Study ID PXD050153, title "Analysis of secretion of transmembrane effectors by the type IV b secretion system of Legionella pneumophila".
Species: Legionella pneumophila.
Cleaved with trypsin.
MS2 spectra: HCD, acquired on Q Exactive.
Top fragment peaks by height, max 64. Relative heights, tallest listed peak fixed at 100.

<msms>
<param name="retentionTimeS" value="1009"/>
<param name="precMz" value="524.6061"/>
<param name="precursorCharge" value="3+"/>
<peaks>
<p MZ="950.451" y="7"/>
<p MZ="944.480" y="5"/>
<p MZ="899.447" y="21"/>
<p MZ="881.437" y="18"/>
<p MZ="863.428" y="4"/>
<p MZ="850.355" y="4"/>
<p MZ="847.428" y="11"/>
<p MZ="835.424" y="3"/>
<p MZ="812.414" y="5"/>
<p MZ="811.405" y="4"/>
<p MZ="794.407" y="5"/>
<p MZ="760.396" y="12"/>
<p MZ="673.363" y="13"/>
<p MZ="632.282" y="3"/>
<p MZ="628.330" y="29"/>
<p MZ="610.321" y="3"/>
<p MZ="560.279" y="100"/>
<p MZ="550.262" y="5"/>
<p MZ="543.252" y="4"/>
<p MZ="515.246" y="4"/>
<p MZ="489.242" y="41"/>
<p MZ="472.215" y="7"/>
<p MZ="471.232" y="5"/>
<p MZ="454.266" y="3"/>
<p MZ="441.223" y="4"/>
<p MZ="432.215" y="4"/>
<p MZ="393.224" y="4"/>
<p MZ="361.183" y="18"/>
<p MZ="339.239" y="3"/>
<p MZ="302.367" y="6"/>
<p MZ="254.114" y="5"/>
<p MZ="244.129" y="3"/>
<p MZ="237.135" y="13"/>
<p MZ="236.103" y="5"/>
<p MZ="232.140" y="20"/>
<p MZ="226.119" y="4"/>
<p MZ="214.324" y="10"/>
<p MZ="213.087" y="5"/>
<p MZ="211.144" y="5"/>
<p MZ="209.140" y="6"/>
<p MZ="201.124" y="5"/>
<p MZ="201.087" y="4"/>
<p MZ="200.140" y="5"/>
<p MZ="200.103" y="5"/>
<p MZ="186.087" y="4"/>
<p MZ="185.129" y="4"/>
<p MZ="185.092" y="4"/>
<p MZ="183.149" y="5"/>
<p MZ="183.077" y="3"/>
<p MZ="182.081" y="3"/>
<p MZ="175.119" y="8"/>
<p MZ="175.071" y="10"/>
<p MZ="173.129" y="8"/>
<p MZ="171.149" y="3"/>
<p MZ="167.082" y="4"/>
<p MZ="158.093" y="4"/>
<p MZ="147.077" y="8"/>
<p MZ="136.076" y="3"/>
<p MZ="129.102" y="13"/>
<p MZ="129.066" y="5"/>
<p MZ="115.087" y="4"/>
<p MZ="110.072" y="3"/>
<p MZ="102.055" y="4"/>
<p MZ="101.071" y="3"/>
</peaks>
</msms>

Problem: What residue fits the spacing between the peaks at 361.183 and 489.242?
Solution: Gap 128.059: glutamine (Q), residue mass 128.059.

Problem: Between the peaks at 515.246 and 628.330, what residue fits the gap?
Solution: Here the gap is 113.084, a match for leucine or isoleucine (L/I) with its residue mass of 113.084.

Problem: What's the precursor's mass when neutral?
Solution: It comes to 1570.796 Da, via (m/z − 1.00728) × 3.

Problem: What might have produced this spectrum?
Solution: SSDKPLPSSIAQEGR
Assignment confidence: 99%

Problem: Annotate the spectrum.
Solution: immonium Q at 101.071; immonium E at 102.055; a2 at 147.077; y1-NH3 at 158.093; int(PS-H2O) at 167.082; int(SI-CO) at 173.129; b2 at 175.071; y1 at 175.119; int(PL-CO) at 183.149; int(PS) at 185.092; int(IA) at 185.129; int(AQ) at 200.103; b4-NH3++ at 201.087; int(SI) at 201.124; int(PL) at 211.144; y2 at 232.140; int(DK) at 244.129; int(KPL) at 339.239; y3 at 361.183; b9-H2O++ at 441.223; int(DKPL) at 454.266; y4-H2O at 471.232; y4-NH3 at 472.215; y4 at 489.242; b5 at 515.246; y5-NH3 at 543.252; y5 at 560.279; b6-H2O at 610.321; b6 at 628.330; y6 at 673.363; y7 at 760.396; b8-H2O at 794.407; b8 at 812.414; y8 at 847.428; b9-H2O at 881.437; b9 at 899.447; y9 at 944.480

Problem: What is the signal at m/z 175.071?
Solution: m/z 175.071 is assigned as b2, that is, the first 2 residues (SS), charge 1+.

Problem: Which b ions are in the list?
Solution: b2, b5, b6, b8 and b9.